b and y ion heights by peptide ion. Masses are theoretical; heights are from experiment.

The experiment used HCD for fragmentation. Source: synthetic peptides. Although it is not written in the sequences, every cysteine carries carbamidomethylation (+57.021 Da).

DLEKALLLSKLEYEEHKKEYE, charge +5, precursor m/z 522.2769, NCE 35
148.060	38	y1
229.118	31	b2
279.150	1	b5++
311.124	23	y2
335.692	2	b6++
348.682	1	y5++
358.161	11	b3
371.229	4	b10+++
417.211	27	y6++
440.166	2	y3
481.733	12	y7++
486.256	13	b4
542.267	25	y12+++
546.254	5	y8++
549.306	2	b14+++
557.293	58	b5
568.261	13	y4
571.277	64	y13+++
592.321	1	b15+++
608.972	100	y14+++
627.786	23	y9++
646.667	46	y15+++
670.377	47	b6
684.361	7	y16+++
692.307	35	y10++
696.356	16	y5
708.040	17	y17+++
748.849	68	y11++
750.739	3	y18+++
812.896	18	y12++
833.415	8	y6
856.412	51	y13++
912.954	12	y14++
962.458	3	y7
969.496	5	y15++
1091.500	3	y8
1254.564	2	y9
1383.606	1	y10

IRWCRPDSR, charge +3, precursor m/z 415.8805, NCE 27
175.119	6	y1
237.619	7	y4++
262.151	74	y2
270.192	6	b2
315.670	2	y5++
377.178	4	y3
386.705	20	b5++
395.685	4	y6++
456.272	2	b3
474.231	24	y4
488.725	27	y7++
492.745	100	b7++
536.261	5	b8++
616.302	3	b4

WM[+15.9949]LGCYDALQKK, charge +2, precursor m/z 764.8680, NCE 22
147.113	12	y1
275.208	12	y2
334.122	62	b2
447.206	25	b3
504.228	12	b4
587.388	31	y5
598.311	12	y10++
671.828	19	y11++
865.478	12	y7
942.348	19	b7
1025.508	12	y8
1082.530	44	y9
1126.470	6	b9
1195.614	100	y10
1254.528	12	b10

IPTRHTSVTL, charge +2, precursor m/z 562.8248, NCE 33
132.102	26	y1
211.144	10	b2
233.150	100	y2
332.218	8	y3
353.703	16	b6++
397.219	75	b7++
446.754	32	b8++
468.293	12	b4
497.277	45	b9++
506.283	63	y9++
605.352	13	b5
706.399	10	b6
793.432	40	b7
813.458	8	y7
892.500	56	b8
914.505	34	y8
993.548	10	b9
1011.558	88	y9

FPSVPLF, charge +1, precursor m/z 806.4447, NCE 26
245.128	9	b2
279.170	5	y2
332.160	14	b3
376.223	100	y3
431.229	46	b4
475.292	7	y4
641.366	13	b6
659.376	7	y6

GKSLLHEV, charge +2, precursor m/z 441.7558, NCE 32
118.086	22	y1
186.124	47	b2
247.129	8	y2
273.156	19	b3
318.695	98	b6++
383.216	55	b7++
384.188	100	y3
386.240	52	b4
497.272	34	y4
499.324	40	b5
610.356	60	y5
636.383	77	b6
765.425	6	b7

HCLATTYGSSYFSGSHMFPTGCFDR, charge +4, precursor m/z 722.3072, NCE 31
175.119	32	y1
298.097	21	b2
411.181	9	b3
426.687	9	y7++
452.703	15	b8++
482.218	24	b4
496.219	5	b9++
583.266	18	b5
597.245	4	y4
634.271	14	y10++
654.266	13	y5
684.313	43	b6
706.298	6	y12++
749.814	36	y13++
755.314	14	y6
823.348	60	y14++
847.377	12	b7
852.367	100	y7
904.398	20	b8
904.880	26	y15++
944.393	7	b17++
948.396	17	y16++
991.912	12	y17++
999.435	47	y8
1020.422	26	y18++
1078.462	5	b10
1101.954	5	y19++
1130.476	27	y9
1267.535	7	y10
1411.588	8	y12
1498.620	6	y13

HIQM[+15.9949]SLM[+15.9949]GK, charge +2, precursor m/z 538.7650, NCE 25
147.113	13	y1
204.134	26	y2
251.150	100	b2
351.170	13	y3
379.209	7	b3
437.202	4	b7++
464.254	4	y4
470.236	27	y8++
526.244	4	b4
551.286	7	y5
613.276	3	b5
698.321	16	y6
726.360	17	b6
826.380	86	y7
873.396	18	b7
930.417	11	b8
939.464	42	y8

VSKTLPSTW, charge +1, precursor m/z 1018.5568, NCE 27
205.097	2	y1
306.145	13	y2
315.203	8	b3
393.177	2	y3
416.250	18	b4
490.230	100	y4
529.334	60	b5
603.314	24	y5
626.387	5	b6
704.361	2	y6
713.419	6	b7
814.467	15	b8
832.456	11	y7
919.488	4	y8

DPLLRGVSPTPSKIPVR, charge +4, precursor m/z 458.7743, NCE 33
175.119	17	y1
186.124	11	y3++
213.087	13	b2
242.666	3	y4++
274.187	3	y2
306.713	3	y5++
326.171	5	b3
332.206	2	y9+++
350.229	2	y6++
371.240	100	y3
376.227	1	b7++
398.756	48	y7++
419.743	3	b8++
449.279	4	y8++
465.281	3	y13+++
468.269	1	b9++
484.324	26	y4
497.806	4	y9++
502.975	17	y14+++
518.793	1	b10++
540.670	18	y15+++
541.322	12	y10++
553.326	2	b16+++
573.021	3	y16+++
612.419	10	y5
619.367	1	y12++
652.378	1	b6
699.451	13	y6
751.446	2	b7
796.504	29	y7
838.478	3	b8
897.552	1	y8
1036.579	3	b10

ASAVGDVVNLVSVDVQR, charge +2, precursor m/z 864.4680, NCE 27
159.076	3	b2
175.119	8	y1
230.114	33	b3
303.178	12	y2
329.182	24	b4
386.203	5	b5
402.246	18	y3
501.230	25	b6
517.273	46	y4
600.299	32	b7
616.341	17	y5
699.367	13	b8
700.381	3	y13++
703.373	100	y6
749.915	5	y14++
785.433	4	y15++
802.442	69	y7
813.410	5	b9
915.526	25	y8
926.494	16	b10
1025.563	6	b11
1029.569	73	y9
1112.595	2	b12
1128.637	68	y10
1227.706	16	y11
1342.733	13	y12
1399.754	49	y13
1498.822	3	y14

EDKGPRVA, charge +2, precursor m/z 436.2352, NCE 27
189.123	3	y2
245.077	3	b2
314.200	40	y6++
345.224	2	y3
371.714	23	y7++
391.711	12	b7++
430.193	4	b4
442.277	28	y4
499.299	100	y5
627.394	17	y6
742.421	3	y7
782.416	1	b7